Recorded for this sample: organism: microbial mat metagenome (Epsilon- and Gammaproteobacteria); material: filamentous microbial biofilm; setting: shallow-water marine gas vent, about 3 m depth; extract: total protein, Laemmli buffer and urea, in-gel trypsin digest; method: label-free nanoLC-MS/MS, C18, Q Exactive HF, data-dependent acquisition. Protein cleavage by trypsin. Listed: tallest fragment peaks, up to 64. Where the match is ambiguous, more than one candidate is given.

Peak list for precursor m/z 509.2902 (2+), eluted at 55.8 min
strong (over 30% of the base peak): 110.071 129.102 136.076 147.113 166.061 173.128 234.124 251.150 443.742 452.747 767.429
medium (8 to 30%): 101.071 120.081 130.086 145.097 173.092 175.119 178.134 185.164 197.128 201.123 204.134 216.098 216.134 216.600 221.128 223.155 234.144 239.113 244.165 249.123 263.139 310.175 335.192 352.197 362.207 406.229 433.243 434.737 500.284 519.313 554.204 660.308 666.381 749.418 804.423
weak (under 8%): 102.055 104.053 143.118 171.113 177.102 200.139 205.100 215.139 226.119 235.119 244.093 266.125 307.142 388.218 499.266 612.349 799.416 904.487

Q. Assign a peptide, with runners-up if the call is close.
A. IHTFIATSK
Confidence: 99%

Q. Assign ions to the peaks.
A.
147.11 y1+
234.14 y2+
335.19 y3+
406.23 y4+
519.31 y5+
666.38 y6+
767.43 y7+
904.49 y8+
452.75 y8++
251.15 b2+
352.20 b3+
499.27 b4+
612.35 b5+
129.10 y1-H2O+
130.09 y1-NH3+
216.13 y2-H2O+
388.22 y4-H2O+
749.42 y7-H2O+
443.74 y8-H2O++
223.16 a2+
500.28 precursor-H2O++
145.10 internal-AT-CO
173.09 internal-AT
221.13 internal-TF-CO
239.11 internal-HT
249.12 internal-TF
362.21 internal-TFI
433.24 internal-TFIA
110.07 Imm-H
120.08 Imm-F